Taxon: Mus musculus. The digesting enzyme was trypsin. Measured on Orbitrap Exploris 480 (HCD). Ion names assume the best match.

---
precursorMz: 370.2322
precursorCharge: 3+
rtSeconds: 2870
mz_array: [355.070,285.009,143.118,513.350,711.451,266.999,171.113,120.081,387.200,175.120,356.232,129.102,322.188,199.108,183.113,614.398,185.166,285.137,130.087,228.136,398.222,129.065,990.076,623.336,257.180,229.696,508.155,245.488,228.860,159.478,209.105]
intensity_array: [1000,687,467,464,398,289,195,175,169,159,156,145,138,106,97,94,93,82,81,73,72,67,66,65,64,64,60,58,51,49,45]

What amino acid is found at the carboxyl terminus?
Residue: arginine (R).

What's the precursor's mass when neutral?
1107.675 Da, calculated as (m/z − 1.00728) × 3.

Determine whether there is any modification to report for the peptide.
None.

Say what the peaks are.
143.118 is a2, 171.113 is b2, 175.120 is y1, 257.180 is y4^2, 356.232 is y6^2, 513.350 is y4, 614.398 is y5, 711.451 is y6

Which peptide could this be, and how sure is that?
* AVLNPTPIKR (very strong, 99%)

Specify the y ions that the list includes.
y1, y4, y5 and y6.